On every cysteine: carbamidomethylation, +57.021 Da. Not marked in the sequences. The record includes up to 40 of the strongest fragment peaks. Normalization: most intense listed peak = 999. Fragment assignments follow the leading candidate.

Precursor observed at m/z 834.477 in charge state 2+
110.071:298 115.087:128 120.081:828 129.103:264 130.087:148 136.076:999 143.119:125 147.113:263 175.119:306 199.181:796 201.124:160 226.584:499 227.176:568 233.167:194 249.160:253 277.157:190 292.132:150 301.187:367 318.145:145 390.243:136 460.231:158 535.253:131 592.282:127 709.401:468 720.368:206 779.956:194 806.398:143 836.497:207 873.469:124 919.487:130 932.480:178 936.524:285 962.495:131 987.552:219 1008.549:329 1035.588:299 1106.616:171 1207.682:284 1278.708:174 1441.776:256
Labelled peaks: 147.11 is y1, 936.52 is y8, 1035.59 is y9, 1106.62 is y10, 1207.68 is y11, 1278.71 is y12, 1441.78 is y13, 227.18 is b2, 390.24 is b3, 129.10 is y1-H2O, 130.09 is y1-NH3, 919.49 is y8-NH3, 199.18 is a2, 249.16 is int. IY-CO, 277.16 is int. IY, 120.08 is imm(F), 136.08 is imm(Y)
Top hit: IIYATAVQTINSFVK
How sure: 99%
Lower-ranked matches: none close
Molecular formula: C78H126N18O22
Share of listed intensity explained: 55%
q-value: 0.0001
Protein match: NAD(P)H-quinone oxidoreductase subunit 1, chloroplastic (ndhA, Q37165)
Position in protein: 2-16
Protein's organism: Arabidopsis thaliana
Precursor neutral mass: 1666.939 Da
Residues whose order the peaks leave open: Q8-V14

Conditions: This one is from Arabidopsis thaliana. Sample conditions: strain: Col-0; genotype: wild type; treatment: 15N metabolic labelling. The peptides result from digestion with trypsin. Measured on Orbitrap Exploris 240 (HCD).